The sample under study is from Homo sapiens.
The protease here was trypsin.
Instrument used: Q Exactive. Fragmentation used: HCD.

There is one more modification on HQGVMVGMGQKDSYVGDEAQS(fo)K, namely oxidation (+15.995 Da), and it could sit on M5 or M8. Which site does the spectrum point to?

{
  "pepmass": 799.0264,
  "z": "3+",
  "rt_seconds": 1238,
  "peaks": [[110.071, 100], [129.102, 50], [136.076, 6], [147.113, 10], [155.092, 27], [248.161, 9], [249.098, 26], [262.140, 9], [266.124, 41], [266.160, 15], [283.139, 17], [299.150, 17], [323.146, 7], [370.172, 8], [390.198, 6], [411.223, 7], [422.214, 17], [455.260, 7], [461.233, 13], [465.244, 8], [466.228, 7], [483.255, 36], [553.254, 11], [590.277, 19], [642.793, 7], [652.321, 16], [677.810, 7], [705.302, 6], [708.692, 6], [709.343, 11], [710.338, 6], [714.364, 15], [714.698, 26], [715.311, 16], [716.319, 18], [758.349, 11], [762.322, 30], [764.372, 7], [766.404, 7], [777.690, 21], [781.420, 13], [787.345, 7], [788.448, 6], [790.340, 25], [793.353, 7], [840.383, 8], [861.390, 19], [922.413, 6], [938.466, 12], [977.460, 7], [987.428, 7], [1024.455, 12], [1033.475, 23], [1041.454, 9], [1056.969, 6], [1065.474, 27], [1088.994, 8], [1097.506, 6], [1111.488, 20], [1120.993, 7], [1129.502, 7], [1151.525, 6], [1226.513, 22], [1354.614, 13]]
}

There is a fit between b5 at 553.254, b6 at 652.321 and b7 at 709.343 and M8, and none between b5 at 553.254, b6 at 652.321 and b7 at 709.343 and M5. Localized to M8: HQGVMVGM(ox)GQKDSYVGDEAQS(fo)K.

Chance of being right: 90%
Peak annotations:
mz,ion
110.071,immonium H
129.102,y1-H2O
136.076,immonium Y
147.113,y1
249.098,b2-NH3
262.140,y2
266.124,b2
323.146,b3
390.198,y3
422.214,b4
461.233,y4
553.254,b5
590.277,y5
642.793,b12 2+
652.321,b6
677.810,y12 2+
705.302,y6
709.343,b7
762.322,y7
777.690,parent-CH4SO 3+
793.353,parent-NH3 3+
861.390,y8
977.460,b10-CH4SO
987.428,y18 2+
1024.455,y9
1033.475,y20-CH4SO 2+
1041.454,b10
1056.969,y20-NH3 2+
1065.474,y20 2+
1097.506,y21-CH4SO 2+
1111.488,y10
1120.993,y21-NH3 2+
1129.502,y21 2+
1226.513,y11
1354.614,y12